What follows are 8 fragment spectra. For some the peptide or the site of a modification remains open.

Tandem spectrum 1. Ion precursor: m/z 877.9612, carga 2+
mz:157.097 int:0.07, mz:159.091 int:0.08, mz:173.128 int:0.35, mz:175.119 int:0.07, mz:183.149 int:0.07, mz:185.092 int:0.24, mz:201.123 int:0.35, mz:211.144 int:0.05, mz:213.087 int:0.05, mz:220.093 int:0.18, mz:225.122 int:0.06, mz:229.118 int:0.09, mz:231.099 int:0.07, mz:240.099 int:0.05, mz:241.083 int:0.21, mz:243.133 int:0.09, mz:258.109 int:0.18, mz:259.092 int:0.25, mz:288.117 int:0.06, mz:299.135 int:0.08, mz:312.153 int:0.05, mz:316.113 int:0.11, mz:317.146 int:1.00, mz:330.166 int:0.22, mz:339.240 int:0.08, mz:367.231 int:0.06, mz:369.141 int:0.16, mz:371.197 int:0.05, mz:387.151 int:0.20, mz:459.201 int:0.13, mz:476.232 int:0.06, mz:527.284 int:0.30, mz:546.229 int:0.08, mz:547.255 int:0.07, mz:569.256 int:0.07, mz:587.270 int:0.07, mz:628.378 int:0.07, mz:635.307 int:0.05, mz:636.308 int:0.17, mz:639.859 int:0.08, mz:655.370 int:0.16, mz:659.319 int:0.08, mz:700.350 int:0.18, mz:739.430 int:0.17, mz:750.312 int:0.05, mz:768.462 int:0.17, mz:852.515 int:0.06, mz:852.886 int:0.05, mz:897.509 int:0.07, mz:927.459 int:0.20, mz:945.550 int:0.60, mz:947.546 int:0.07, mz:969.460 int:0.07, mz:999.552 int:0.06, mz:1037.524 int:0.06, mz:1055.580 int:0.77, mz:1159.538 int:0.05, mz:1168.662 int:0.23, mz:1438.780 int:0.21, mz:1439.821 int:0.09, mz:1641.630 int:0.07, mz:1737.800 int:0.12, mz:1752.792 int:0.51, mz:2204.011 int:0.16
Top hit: SIEEQLGTEIKPIPSN, probability 0.99
Interpreted peaks:
mz:157.097 int:0.07 int(PS-CO), mz:159.091 int:0.08 ?, mz:173.128 int:0.35 a2, mz:175.119 int:0.07 ?, mz:183.149 int:0.07 int(PI-CO), mz:185.092 int:0.24 int(PS), mz:201.123 int:0.35 b2, mz:211.144 int:0.05 int(PI), mz:213.087 int:0.05 int(TE-H2O), mz:220.093 int:0.18 y2, mz:225.122 int:0.06 int(IE-H2O), mz:229.118 int:0.09 ?, mz:231.099 int:0.07 int(TE), mz:240.099 int:0.05 int(EQ-H2O), mz:241.083 int:0.21 int(EE-H2O), mz:243.133 int:0.09 int(IE), mz:258.109 int:0.18 int(EQ), mz:259.092 int:0.25 int(EE), mz:288.117 int:0.06 int(GTE), mz:299.135 int:0.08 y3-H2O, mz:312.153 int:0.05 b3-H2O, mz:316.113 int:0.11 ?, mz:317.146 int:1.00 y3, mz:330.166 int:0.22 b3, mz:339.240 int:0.08 int(IKP), mz:367.231 int:0.06 ?, mz:369.141 int:0.16 int(EEQ-H2O), mz:371.197 int:0.05 ?, mz:387.151 int:0.20 int(EEQ), mz:459.201 int:0.13 b4, mz:476.232 int:0.06 ?, mz:527.284 int:0.30 y5, mz:546.229 int:0.08 ?, mz:547.255 int:0.07 ?, mz:569.256 int:0.07 b5-H2O, mz:587.270 int:0.07 b5, mz:628.378 int:0.07 ?, mz:635.307 int:0.05 ?, mz:636.308 int:0.17 ?, mz:639.859 int:0.08 y12-H2O^2, mz:655.370 int:0.16 y6, mz:659.319 int:0.08 ?, mz:700.350 int:0.18 b6, mz:739.430 int:0.17 ?, mz:750.312 int:0.05 ?, mz:768.462 int:0.17 y7, mz:852.515 int:0.06 ?, mz:852.886 int:0.05 ?, mz:897.509 int:0.07 y8, mz:927.459 int:0.20 ?, mz:945.550 int:0.60 ?, mz:947.546 int:0.07 ?, mz:969.460 int:0.07 b9-H2O, mz:999.552 int:0.06 ?, mz:1037.524 int:0.06 ?, mz:1055.580 int:0.77 y10, mz:1159.538 int:0.05 ?, mz:1168.662 int:0.23 y11, mz:1438.780 int:0.21 b13, mz:1439.821 int:0.09 ?, mz:1641.630 int:0.07 ?, mz:1737.800 int:0.12 ?, mz:1752.792 int:0.51 ?, mz:2204.011 int:0.16 ?

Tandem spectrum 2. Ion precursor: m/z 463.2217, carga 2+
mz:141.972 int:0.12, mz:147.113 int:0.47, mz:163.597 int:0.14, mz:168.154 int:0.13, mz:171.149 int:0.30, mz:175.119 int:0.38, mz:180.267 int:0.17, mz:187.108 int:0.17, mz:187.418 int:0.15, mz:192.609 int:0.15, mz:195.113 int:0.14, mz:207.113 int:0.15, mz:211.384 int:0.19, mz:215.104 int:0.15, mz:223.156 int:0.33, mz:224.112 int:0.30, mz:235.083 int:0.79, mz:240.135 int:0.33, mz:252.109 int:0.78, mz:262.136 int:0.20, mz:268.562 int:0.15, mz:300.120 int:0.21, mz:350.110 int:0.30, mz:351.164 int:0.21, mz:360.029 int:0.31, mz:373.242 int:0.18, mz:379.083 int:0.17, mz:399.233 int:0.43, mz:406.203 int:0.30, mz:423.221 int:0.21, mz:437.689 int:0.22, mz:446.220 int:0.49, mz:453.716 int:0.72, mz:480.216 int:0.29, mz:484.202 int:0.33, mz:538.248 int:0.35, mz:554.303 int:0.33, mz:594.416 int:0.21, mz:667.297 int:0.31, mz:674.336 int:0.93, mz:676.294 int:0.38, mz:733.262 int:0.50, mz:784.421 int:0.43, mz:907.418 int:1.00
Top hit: NHDLPSDK, probability 0.98
Interpreted peaks:
mz:141.972 int:0.12 ?, mz:147.113 int:0.47 y1, mz:163.597 int:0.14 ?, mz:168.154 int:0.13 ?, mz:171.149 int:0.30 ?, mz:175.119 int:0.38 ?, mz:180.267 int:0.17 ?, mz:187.108 int:0.17 ?, mz:187.418 int:0.15 ?, mz:192.609 int:0.15 ?, mz:195.113 int:0.14 ?, mz:207.113 int:0.15 ?, mz:211.384 int:0.19 ?, mz:215.104 int:0.15 y4-NH3^2, mz:223.156 int:0.33 ?, mz:224.112 int:0.30 a2, mz:235.083 int:0.79 b2-NH3, mz:240.135 int:0.33 ?, mz:252.109 int:0.78 b2, mz:262.136 int:0.20 y2, mz:268.562 int:0.15 ?, mz:300.120 int:0.21 int(PSD), mz:350.110 int:0.30 b3-NH3, mz:351.164 int:0.21 ?, mz:360.029 int:0.31 ?, mz:373.242 int:0.18 ?, mz:379.083 int:0.17 ?, mz:399.233 int:0.43 ?, mz:406.203 int:0.30 y7^2, mz:423.221 int:0.21 ?, mz:437.689 int:0.22 ?, mz:446.220 int:0.49 y4, mz:453.716 int:0.72 ?, mz:480.216 int:0.29 b4, mz:484.202 int:0.33 ?, mz:538.248 int:0.35 ?, mz:554.303 int:0.33 ?, mz:594.416 int:0.21 ?, mz:667.297 int:0.31 ?, mz:674.336 int:0.93 y6, mz:676.294 int:0.38 ?, mz:733.262 int:0.50 ?, mz:784.421 int:0.43 ?, mz:907.418 int:1.00 ?

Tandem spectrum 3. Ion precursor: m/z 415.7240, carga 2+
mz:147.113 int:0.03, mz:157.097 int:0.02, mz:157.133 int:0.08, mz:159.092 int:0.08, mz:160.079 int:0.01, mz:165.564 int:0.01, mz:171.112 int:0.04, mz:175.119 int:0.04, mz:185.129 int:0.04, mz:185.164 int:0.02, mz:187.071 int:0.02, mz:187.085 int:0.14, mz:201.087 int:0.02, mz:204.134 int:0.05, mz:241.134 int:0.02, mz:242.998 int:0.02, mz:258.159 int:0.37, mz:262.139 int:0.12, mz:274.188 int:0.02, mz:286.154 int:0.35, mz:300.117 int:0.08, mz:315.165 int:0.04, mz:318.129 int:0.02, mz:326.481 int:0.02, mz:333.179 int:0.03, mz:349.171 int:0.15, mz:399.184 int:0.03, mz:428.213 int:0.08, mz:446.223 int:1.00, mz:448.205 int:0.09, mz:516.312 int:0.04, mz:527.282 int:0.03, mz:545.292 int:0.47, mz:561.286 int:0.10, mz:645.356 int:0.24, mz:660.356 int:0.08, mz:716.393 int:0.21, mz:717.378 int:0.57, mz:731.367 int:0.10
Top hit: VWVPSDK, probability 0.99
Interpreted peaks:
mz:147.113 int:0.03 y1, mz:157.097 int:0.02 ?, mz:157.133 int:0.08 ?, mz:159.092 int:0.08 imm W, mz:160.079 int:0.01 ?, mz:165.564 int:0.01 ?, mz:171.112 int:0.04 ?, mz:175.119 int:0.04 ?, mz:185.129 int:0.04 ?, mz:185.164 int:0.02 ?, mz:187.071 int:0.02 ?, mz:187.085 int:0.14 ?, mz:201.087 int:0.02 ?, mz:204.134 int:0.05 ?, mz:241.134 int:0.02 ?, mz:242.998 int:0.02 ?, mz:258.159 int:0.37 a2, mz:262.139 int:0.12 y2, mz:274.188 int:0.02 ?, mz:286.154 int:0.35 b2, mz:300.117 int:0.08 int(PSD), mz:315.165 int:0.04 ?, mz:318.129 int:0.02 ?, mz:326.481 int:0.02 ?, mz:333.179 int:0.03 ?, mz:349.171 int:0.15 y3, mz:399.184 int:0.03 int(VPSD), mz:428.213 int:0.08 y4-H2O, mz:446.223 int:1.00 y4, mz:448.205 int:0.09 ?, mz:516.312 int:0.04 ?, mz:527.282 int:0.03 y5-H2O, mz:545.292 int:0.47 y5, mz:561.286 int:0.10 ?, mz:645.356 int:0.24 ?, mz:660.356 int:0.08 ?, mz:716.393 int:0.21 ?, mz:717.378 int:0.57 ?, mz:731.367 int:0.10 y6

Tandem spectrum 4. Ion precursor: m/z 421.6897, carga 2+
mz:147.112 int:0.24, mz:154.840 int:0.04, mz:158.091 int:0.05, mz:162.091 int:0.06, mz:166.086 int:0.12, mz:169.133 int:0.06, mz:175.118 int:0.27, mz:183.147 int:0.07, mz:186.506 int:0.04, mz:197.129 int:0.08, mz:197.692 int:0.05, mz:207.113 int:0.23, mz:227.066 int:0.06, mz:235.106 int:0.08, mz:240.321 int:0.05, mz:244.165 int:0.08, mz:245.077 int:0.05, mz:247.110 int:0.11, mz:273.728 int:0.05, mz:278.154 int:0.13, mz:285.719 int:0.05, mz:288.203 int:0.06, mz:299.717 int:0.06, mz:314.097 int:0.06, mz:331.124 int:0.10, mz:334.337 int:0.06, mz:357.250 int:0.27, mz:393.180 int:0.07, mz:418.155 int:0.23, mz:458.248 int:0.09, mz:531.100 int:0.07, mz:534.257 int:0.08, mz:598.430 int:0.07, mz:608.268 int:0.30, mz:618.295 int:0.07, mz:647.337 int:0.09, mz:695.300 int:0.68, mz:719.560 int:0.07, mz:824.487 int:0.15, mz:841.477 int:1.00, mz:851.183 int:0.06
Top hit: FSSQDMK, probability 0.98
Interpreted peaks:
mz:147.112 int:0.24 y1, mz:154.840 int:0.04 ?, mz:158.091 int:0.05 ?, mz:162.091 int:0.06 ?, mz:166.086 int:0.12 ?, mz:169.133 int:0.06 ?, mz:175.118 int:0.27 ?, mz:183.147 int:0.07 ?, mz:186.506 int:0.04 ?, mz:197.129 int:0.08 ?, mz:197.692 int:0.05 ?, mz:207.113 int:0.23 a2, mz:227.066 int:0.06 ?, mz:235.106 int:0.08 b2, mz:240.321 int:0.05 ?, mz:244.165 int:0.08 ?, mz:245.077 int:0.05 ?, mz:247.110 int:0.11 ?, mz:273.728 int:0.05 ?, mz:278.154 int:0.13 y2, mz:285.719 int:0.05 ?, mz:288.203 int:0.06 ?, mz:299.717 int:0.06 ?, mz:314.097 int:0.06 ?, mz:331.124 int:0.10 int(SQD), mz:334.337 int:0.06 ?, mz:357.250 int:0.27 ?, mz:393.180 int:0.07 y3, mz:418.155 int:0.23 int(SSQD), mz:458.248 int:0.09 ?, mz:531.100 int:0.07 ?, mz:534.257 int:0.08 ?, mz:598.430 int:0.07 ?, mz:608.268 int:0.30 y5, mz:618.295 int:0.07 ?, mz:647.337 int:0.09 ?, mz:695.300 int:0.68 y6, mz:719.560 int:0.07 ?, mz:824.487 int:0.15 ?, mz:841.477 int:1.00 ?, mz:851.183 int:0.06 ?

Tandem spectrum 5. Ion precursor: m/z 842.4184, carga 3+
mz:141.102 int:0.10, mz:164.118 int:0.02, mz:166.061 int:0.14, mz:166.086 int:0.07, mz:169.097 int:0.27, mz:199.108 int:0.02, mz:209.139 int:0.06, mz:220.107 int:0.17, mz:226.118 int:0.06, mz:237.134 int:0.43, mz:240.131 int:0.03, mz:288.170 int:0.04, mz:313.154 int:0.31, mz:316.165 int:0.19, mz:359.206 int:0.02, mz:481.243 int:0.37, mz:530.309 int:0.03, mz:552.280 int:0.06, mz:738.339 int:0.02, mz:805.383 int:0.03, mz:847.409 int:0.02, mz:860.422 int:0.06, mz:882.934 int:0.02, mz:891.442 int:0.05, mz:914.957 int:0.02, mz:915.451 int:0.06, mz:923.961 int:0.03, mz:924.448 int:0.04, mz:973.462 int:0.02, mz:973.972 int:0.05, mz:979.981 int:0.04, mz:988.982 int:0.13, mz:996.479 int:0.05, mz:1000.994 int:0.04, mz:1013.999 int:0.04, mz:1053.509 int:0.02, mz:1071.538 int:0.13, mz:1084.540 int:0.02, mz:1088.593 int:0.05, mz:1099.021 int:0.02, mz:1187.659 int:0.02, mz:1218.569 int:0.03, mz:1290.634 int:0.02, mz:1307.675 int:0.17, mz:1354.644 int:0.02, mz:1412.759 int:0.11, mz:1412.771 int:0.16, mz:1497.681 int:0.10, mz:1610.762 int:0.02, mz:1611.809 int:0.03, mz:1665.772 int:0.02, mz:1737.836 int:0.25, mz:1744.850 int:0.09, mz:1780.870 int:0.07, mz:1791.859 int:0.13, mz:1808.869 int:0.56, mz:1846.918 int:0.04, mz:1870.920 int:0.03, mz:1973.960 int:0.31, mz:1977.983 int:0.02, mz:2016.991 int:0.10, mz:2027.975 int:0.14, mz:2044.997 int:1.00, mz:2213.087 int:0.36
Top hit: VHPTLGSGTAETRPPENTQAPAFF, probability 0.90
Interpreted peaks:
mz:141.102 int:0.10 int(AP-CO), mz:164.118 int:0.02 ?, mz:166.061 int:0.14 ?, mz:166.086 int:0.07 y1, mz:169.097 int:0.27 int(AP), mz:199.108 int:0.02 int(PT), mz:209.139 int:0.06 a2, mz:220.107 int:0.17 ?, mz:226.118 int:0.06 ?, mz:237.134 int:0.43 b2, mz:240.131 int:0.03 int(APA), mz:288.170 int:0.04 ?, mz:313.154 int:0.31 y2, mz:316.165 int:0.19 int(PAF), mz:359.206 int:0.02 ?, mz:481.243 int:0.37 y4, mz:530.309 int:0.03 b5-H2O, mz:552.280 int:0.06 y5, mz:738.339 int:0.02 ?, mz:805.383 int:0.03 ?, mz:847.409 int:0.02 ?, mz:860.422 int:0.06 ?, mz:882.934 int:0.02 ?, mz:891.442 int:0.05 ?, mz:914.957 int:0.02 ?, mz:915.451 int:0.06 ?, mz:923.961 int:0.03 ?, mz:924.448 int:0.04 ?, mz:973.462 int:0.02 ?, mz:973.972 int:0.05 ?, mz:979.981 int:0.04 ?, mz:988.982 int:0.13 ?, mz:996.479 int:0.05 ?, mz:1000.994 int:0.04 ?, mz:1013.999 int:0.04 b20-H2O^2, mz:1053.509 int:0.02 ?, mz:1071.538 int:0.13 b21^2, mz:1084.540 int:0.02 ?, mz:1088.593 int:0.05 ?, mz:1099.021 int:0.02 ?, mz:1187.659 int:0.02 ?, mz:1218.569 int:0.03 y11, mz:1290.634 int:0.02 b13-NH3, mz:1307.675 int:0.17 b13, mz:1354.644 int:0.02 ?, mz:1412.759 int:0.11 ?, mz:1412.771 int:0.16 ?, mz:1497.681 int:0.10 ?, mz:1610.762 int:0.02 ?, mz:1611.809 int:0.03 ?, mz:1665.772 int:0.02 ?, mz:1737.836 int:0.25 ?, mz:1744.850 int:0.09 b17, mz:1780.870 int:0.07 ?, mz:1791.859 int:0.13 ?, mz:1808.869 int:0.56 ?, mz:1846.918 int:0.04 ?, mz:1870.920 int:0.03 ?, mz:1973.960 int:0.31 b19, mz:1977.983 int:0.02 ?, mz:2016.991 int:0.10 a20, mz:2027.975 int:0.14 b20-NH3, mz:2044.997 int:1.00 b20, mz:2213.087 int:0.36 b22

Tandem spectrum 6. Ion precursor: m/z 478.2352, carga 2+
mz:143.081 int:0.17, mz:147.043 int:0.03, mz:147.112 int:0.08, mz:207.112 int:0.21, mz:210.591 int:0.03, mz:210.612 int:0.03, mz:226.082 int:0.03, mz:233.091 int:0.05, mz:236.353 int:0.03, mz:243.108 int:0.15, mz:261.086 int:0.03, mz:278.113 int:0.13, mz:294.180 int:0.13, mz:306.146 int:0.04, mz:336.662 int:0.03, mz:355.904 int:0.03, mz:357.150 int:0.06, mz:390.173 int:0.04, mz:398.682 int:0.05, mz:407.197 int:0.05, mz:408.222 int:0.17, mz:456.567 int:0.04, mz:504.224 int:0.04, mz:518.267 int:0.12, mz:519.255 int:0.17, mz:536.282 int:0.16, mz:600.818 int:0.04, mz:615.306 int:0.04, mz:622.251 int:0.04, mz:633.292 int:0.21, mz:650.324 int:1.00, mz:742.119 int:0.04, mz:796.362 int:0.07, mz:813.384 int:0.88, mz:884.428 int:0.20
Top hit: AAYFRQAE, probability 0.50
Interpreted peaks:
mz:143.081 int:0.17 b2, mz:147.043 int:0.03 ?, mz:147.112 int:0.08 ?, mz:207.112 int:0.21 ?, mz:210.591 int:0.03 ?, mz:210.612 int:0.03 ?, mz:226.082 int:0.03 ?, mz:233.091 int:0.05 ?, mz:236.353 int:0.03 ?, mz:243.108 int:0.15 ?, mz:261.086 int:0.03 ?, mz:278.113 int:0.13 ?, mz:294.180 int:0.13 ?, mz:306.146 int:0.04 b3, mz:336.662 int:0.03 ?, mz:355.904 int:0.03 ?, mz:357.150 int:0.06 ?, mz:390.173 int:0.04 ?, mz:398.682 int:0.05 y6-NH3^2, mz:407.197 int:0.05 y6^2, mz:408.222 int:0.17 ?, mz:456.567 int:0.04 ?, mz:504.224 int:0.04 ?, mz:518.267 int:0.12 ?, mz:519.255 int:0.17 ?, mz:536.282 int:0.16 ?, mz:600.818 int:0.04 ?, mz:615.306 int:0.04 ?, mz:622.251 int:0.04 ?, mz:633.292 int:0.21 y5-NH3, mz:650.324 int:1.00 y5, mz:742.119 int:0.04 ?, mz:796.362 int:0.07 y6-NH3, mz:813.384 int:0.88 y6, mz:884.428 int:0.20 y7

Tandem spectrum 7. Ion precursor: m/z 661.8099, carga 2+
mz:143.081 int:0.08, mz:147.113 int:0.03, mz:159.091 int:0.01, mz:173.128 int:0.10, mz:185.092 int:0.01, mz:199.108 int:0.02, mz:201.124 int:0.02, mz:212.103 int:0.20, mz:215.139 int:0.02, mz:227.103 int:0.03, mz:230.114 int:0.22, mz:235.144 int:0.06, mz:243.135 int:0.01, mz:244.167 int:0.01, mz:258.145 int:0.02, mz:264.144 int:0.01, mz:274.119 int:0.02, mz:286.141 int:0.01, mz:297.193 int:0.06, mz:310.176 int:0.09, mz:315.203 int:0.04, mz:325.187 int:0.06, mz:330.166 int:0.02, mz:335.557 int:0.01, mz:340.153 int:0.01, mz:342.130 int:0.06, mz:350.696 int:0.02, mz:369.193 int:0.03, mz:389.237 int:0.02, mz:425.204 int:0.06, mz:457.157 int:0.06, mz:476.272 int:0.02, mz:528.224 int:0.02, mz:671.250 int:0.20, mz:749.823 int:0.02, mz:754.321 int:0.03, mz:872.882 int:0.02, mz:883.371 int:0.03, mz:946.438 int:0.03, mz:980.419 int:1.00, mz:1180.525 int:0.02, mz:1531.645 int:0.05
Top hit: AASLPEDDVDYK, probability 0.99
Interpreted peaks:
mz:143.081 int:0.08 b2, mz:147.113 int:0.03 y1, mz:159.091 int:0.01 ?, mz:173.128 int:0.10 int(SL-CO), mz:185.092 int:0.01 ?, mz:199.108 int:0.02 int(PE-CO), mz:201.124 int:0.02 int(SL), mz:212.103 int:0.20 b3-H2O, mz:215.139 int:0.02 ?, mz:227.103 int:0.03 int(PE), mz:230.114 int:0.22 b3, mz:235.144 int:0.06 ?, mz:243.135 int:0.01 ?, mz:244.167 int:0.01 ?, mz:258.145 int:0.02 ?, mz:264.144 int:0.01 ?, mz:274.119 int:0.02 ?, mz:286.141 int:0.01 ?, mz:297.193 int:0.06 ?, mz:310.176 int:0.09 y2, mz:315.203 int:0.04 ?, mz:325.187 int:0.06 b4-H2O, mz:330.166 int:0.02 ?, mz:335.557 int:0.01 ?, mz:340.153 int:0.01 ?, mz:342.130 int:0.06 int(PED), mz:350.696 int:0.02 ?, mz:369.193 int:0.03 ?, mz:389.237 int:0.02 ?, mz:425.204 int:0.06 y3, mz:457.157 int:0.06 int(PEDD), mz:476.272 int:0.02 ?, mz:528.224 int:0.02 ?, mz:671.250 int:0.20 int(PEDDVD), mz:749.823 int:0.02 ?, mz:754.321 int:0.03 y6, mz:872.882 int:0.02 ?, mz:883.371 int:0.03 y7, mz:946.438 int:0.03 ?, mz:980.419 int:1.00 y8, mz:1180.525 int:0.02 y10, mz:1531.645 int:0.05 ?

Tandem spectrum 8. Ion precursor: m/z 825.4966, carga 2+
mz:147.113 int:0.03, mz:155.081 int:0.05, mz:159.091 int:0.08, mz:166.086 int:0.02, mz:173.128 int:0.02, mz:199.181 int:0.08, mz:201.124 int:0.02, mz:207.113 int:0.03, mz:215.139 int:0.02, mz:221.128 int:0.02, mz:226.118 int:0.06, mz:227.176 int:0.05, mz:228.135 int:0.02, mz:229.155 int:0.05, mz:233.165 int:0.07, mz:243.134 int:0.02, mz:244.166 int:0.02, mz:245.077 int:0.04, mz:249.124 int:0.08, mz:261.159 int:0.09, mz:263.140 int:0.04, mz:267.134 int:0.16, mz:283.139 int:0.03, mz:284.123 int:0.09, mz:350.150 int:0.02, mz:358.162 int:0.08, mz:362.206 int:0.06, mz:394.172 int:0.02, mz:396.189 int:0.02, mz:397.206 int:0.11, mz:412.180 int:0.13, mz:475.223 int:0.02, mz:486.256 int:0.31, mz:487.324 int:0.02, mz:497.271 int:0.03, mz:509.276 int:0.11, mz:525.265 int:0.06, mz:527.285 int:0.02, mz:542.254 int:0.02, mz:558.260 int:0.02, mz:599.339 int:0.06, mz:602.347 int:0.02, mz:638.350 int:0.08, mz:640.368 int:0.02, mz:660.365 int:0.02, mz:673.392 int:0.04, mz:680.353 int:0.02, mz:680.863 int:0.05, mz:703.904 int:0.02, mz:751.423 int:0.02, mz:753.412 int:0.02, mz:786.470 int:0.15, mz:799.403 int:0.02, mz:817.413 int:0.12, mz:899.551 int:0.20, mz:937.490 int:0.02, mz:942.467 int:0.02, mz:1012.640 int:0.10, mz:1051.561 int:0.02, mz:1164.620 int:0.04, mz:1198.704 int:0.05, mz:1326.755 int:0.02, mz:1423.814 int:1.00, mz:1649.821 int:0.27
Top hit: LIPGAGEIIIADNIIK, probability 0.99
Interpreted peaks:
mz:147.113 int:0.03 y1, mz:155.081 int:0.05 int(PG), mz:159.091 int:0.08 ?, mz:166.086 int:0.02 ?, mz:173.128 int:0.02 ?, mz:199.181 int:0.08 a2, mz:201.124 int:0.02 ?, mz:207.113 int:0.03 ?, mz:215.139 int:0.02 int(EI-CO), mz:221.128 int:0.02 ?, mz:226.118 int:0.06 int(PGA), mz:227.176 int:0.05 b2, mz:228.135 int:0.02 int(NI), mz:229.155 int:0.05 ?, mz:233.165 int:0.07 ?, mz:243.134 int:0.02 int(EI), mz:244.166 int:0.02 ?, mz:245.077 int:0.04 ?, mz:249.124 int:0.08 ?, mz:261.159 int:0.09 ?, mz:263.140 int:0.04 ?, mz:267.134 int:0.16 ?, mz:283.139 int:0.03 int(PGAG), mz:284.123 int:0.09 ?, mz:350.150 int:0.02 ?, mz:358.162 int:0.08 ?, mz:362.206 int:0.06 ?, mz:394.172 int:0.02 ?, mz:396.189 int:0.02 ?, mz:397.206 int:0.11 ?, mz:412.180 int:0.13 int(PGAGE), mz:475.223 int:0.02 ?, mz:486.256 int:0.31 ?, mz:487.324 int:0.02 y4, mz:497.271 int:0.03 ?, mz:509.276 int:0.11 ?, mz:525.265 int:0.06 int(PGAGEI), mz:527.285 int:0.02 ?, mz:542.254 int:0.02 ?, mz:558.260 int:0.02 ?, mz:599.339 int:0.06 ?, mz:602.347 int:0.02 y5, mz:638.350 int:0.08 b7, mz:640.368 int:0.02 ?, mz:660.365 int:0.02 ?, mz:673.392 int:0.04 y6, mz:680.353 int:0.02 ?, mz:680.863 int:0.05 ?, mz:703.904 int:0.02 y14-NH3^2, mz:751.423 int:0.02 ?, mz:753.412 int:0.02 ?, mz:786.470 int:0.15 y7, mz:799.403 int:0.02 ?, mz:817.413 int:0.12 ?, mz:899.551 int:0.20 y8, mz:937.490 int:0.02 ?, mz:942.467 int:0.02 ?, mz:1012.640 int:0.10 y9, mz:1051.561 int:0.02 ?, mz:1164.620 int:0.04 ?, mz:1198.704 int:0.05 y11, mz:1326.755 int:0.02 y13, mz:1423.814 int:1.00 y14, mz:1649.821 int:0.27 ?

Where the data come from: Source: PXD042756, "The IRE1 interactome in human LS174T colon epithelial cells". Organism(s): Homo sapiens. The proteins had been digested by trypsin. Mass spectrometer: Q Exactive. Charge deconvolution was applied to those fragments whose charge was readable.